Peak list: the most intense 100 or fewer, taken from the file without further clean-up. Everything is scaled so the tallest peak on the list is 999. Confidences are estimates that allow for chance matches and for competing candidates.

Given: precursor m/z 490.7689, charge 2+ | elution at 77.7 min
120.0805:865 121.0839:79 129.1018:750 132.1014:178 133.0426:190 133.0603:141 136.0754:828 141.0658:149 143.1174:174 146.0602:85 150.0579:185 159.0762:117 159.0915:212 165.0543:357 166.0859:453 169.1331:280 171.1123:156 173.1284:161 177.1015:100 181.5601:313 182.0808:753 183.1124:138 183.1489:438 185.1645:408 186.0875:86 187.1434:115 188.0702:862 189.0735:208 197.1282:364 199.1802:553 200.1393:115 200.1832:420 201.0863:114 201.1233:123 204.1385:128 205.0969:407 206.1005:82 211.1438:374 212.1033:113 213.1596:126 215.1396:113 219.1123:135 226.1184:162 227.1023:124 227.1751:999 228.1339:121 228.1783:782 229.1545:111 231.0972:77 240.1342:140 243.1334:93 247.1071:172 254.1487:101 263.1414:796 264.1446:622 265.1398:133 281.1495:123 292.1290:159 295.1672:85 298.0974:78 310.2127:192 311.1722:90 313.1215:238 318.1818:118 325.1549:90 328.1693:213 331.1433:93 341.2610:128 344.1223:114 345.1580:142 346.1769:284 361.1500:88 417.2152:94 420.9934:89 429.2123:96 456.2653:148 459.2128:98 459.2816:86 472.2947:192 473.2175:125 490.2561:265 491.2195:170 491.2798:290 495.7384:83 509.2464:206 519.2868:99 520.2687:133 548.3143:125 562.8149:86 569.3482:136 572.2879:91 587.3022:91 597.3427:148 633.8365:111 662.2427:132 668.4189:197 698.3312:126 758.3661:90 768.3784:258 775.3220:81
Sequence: VIKMPVMY [0.99]
PTMs: none
Bond coverage: 5 of 7
Protein: Putative lipid scramblase CLPTM1 (CLPTM1, O96005)
Taxon: Homo sapiens
Assignments:
182.0808: y1
313.1215: y2
509.2464: y4
768.3784: y6
213.1596: b2
472.2947: b4
569.3482: b5
668.4189: b6
185.1645: a2
136.0754: Y immonium

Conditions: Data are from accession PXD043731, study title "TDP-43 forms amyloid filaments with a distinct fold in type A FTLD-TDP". The sample was prepared from Homo sapiens. Peptides were generated by digestion with chymotrypsin. The instrument in this experiment was Orbitrap Eclipse; ions were fragmented by HCD.